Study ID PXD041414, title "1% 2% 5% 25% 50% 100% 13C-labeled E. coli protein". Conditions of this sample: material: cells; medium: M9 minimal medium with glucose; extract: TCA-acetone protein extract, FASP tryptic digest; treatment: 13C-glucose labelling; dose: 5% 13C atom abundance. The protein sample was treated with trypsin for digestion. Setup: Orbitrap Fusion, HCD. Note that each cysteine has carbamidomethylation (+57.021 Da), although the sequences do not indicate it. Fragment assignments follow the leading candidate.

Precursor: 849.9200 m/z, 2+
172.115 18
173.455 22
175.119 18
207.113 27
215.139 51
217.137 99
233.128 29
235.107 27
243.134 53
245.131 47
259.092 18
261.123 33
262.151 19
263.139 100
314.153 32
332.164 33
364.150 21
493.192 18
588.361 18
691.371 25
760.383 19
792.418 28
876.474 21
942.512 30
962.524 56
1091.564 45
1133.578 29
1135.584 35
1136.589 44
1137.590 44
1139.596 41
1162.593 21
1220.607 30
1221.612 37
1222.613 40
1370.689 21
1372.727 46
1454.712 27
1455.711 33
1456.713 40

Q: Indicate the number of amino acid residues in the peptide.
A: Number of residues: 15.

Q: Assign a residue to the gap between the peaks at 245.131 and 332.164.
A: For a gap of 87.033, the match is serine (S), with residue mass 87.032.

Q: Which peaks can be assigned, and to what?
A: y1 +R 175.119, y2 +S 262.151, y6 691.371, y7 +T 792.418, y9 +IG 962.524, y10 +E 1091.564, y11 +E 1220.607, y13 +SF 1454.712, b2 +ML 245.131, b3 +S 332.164, b3-18 314.153, a2 217.137, internal-SFE 364.150, internal-SFEE 493.192, y11 isotope 1221.612, y11 2nd isotope 1222.613, y13 isotope 1455.711, y13 2nd isotope 1456.713

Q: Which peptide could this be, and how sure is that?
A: MLSFEEIGTSTLQSR
Certainty: very strong, 99%

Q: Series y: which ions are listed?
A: y1, y2, y6, y7, y9, y10, y11 and y13.

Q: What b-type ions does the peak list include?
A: b2 and b3.

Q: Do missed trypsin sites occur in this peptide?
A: Missed sites: 0.

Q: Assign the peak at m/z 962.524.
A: m/z 962.524 = y9; the last 9 residues (IGTSTLQSR), charge 1+.